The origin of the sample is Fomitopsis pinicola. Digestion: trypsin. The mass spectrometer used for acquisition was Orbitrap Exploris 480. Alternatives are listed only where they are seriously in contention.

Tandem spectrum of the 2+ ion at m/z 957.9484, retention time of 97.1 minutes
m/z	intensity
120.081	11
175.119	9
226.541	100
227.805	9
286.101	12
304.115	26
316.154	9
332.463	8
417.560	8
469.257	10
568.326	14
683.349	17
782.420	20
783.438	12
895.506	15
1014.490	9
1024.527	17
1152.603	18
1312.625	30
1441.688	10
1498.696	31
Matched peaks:
175.12	y1 +R
469.26	y3 +FF
568.33	y4 +V
683.35	y5 +D
782.42	y6 +V
895.51	y7 +I
1152.60	y9 +QE
1312.63	y10 +C[Carbamidomethyl]
1441.69	y11 +E
1498.70	y12 +G
304.12	b3 +TSD
286.10	b3-18
120.08	F immonium
Call: TSDIGEC[Carbamidomethyl]QEIVDVFFR
Match confidence: near certain, 99%
Theoretical neutral mass: 1913.8829 Da; Error: -0.4 ppm; Matched intensity: 56%; Bonds covered: 11 of 15; Protein: NADP-dependent oxidoreductase domain-containing protein (FOMPIDRAFT_1044483, S8FY28); Protein positions: 13-28; Order taken from the database: T1-D3, Q8-E9